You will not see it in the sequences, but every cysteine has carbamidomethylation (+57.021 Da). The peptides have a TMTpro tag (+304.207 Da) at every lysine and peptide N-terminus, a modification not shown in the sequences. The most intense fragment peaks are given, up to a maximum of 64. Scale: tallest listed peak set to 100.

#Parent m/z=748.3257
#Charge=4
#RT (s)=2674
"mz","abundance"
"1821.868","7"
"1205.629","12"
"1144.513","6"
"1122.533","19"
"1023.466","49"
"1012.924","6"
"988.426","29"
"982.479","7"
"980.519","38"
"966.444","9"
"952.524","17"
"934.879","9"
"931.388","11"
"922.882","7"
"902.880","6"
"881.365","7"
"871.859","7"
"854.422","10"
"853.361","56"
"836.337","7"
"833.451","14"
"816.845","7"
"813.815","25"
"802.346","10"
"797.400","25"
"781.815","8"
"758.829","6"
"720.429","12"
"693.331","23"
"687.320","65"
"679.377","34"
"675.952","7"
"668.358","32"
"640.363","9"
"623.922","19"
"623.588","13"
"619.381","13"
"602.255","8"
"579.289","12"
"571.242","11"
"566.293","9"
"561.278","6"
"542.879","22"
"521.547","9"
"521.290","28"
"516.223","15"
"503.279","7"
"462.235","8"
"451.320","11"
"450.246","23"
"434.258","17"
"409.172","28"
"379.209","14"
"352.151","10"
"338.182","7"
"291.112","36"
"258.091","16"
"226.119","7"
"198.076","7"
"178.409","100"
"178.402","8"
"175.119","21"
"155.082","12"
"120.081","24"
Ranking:
1) ESFEGQM(+15.99)TEDNIEVGICNEAGFR with a calcium ion in place of two protons (+37.947 Da); the site is not settled, probability 90%
Peak labels: 120.081 = F immonium, 175.119 = y1+, 379.209 = y3+, 434.258 = b1+, 450.246 = y4+, 503.279 = b2-H2O+, 521.290 = b2+, 561.278 = y5-H2O+, 579.289 = y5+, 640.363 = a3+, 668.358 = b3+, 693.331 = y6+, 797.400 = b4+, 836.337 = y7-NH3+, 853.361 = y7+, 854.422 = b5+, 871.859 = y15-H2O++, 922.882 = y16-NH3++, 931.388 = y16++, 966.444 = y8+, 982.479 = b6+, 1023.466 = y9+, 1122.533 = y10+

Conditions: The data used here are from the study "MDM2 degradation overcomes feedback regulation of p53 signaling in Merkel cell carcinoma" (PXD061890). organism=Homo sapiens. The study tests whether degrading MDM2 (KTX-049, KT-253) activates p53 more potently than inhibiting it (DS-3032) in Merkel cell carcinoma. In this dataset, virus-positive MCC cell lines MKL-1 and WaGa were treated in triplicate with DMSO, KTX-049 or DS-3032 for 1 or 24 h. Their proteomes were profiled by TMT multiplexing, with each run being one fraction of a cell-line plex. Proteins were cut into peptides with trypsin. Acquisition: HCD on Orbitrap Fusion Lumos.